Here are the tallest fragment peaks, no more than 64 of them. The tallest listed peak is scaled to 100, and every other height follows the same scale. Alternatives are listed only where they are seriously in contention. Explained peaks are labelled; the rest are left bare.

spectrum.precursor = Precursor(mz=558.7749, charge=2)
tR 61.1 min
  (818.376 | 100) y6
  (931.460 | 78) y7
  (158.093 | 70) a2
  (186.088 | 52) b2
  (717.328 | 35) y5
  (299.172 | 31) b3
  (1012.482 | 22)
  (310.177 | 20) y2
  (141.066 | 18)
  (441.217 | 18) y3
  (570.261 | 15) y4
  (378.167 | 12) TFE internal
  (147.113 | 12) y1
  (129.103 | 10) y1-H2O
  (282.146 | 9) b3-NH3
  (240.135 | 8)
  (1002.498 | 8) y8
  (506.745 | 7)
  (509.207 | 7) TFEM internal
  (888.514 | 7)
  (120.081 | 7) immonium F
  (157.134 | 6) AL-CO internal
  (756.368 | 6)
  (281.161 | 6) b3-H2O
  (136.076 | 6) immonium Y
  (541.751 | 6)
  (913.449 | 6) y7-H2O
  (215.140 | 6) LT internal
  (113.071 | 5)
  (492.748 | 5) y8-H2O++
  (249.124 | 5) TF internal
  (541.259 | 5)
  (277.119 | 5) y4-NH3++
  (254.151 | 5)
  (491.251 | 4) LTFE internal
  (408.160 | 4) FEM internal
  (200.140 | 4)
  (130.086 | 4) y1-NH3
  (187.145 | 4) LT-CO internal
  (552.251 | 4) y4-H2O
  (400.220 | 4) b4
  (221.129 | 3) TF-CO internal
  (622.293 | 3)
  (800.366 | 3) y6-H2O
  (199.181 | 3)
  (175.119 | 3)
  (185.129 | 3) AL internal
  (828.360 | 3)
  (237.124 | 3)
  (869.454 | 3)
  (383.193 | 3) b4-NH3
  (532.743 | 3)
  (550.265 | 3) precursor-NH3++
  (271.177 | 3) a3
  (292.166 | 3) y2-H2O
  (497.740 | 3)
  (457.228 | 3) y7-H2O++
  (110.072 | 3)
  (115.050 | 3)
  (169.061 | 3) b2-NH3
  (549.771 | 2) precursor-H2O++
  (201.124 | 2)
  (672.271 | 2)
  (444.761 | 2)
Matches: {"NALTFEMYK": "confident"}
Calculated monoisotopic mass: 1115.5321 Da | Explained intensity: 82% | Backbone bonds with an ion: 8 of 8 | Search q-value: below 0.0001 | Measured neutral mass: 1115.535 Da | Stretches of unproven order: none

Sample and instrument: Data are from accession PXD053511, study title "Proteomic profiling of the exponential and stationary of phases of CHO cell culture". Sample: Cricetulus griseus. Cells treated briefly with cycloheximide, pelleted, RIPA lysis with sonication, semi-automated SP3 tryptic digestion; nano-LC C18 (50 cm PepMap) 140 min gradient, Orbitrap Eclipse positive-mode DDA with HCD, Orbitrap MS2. The protease here was trypsin. Precursors were fragmented using HCD; instrument: Orbitrap Eclipse.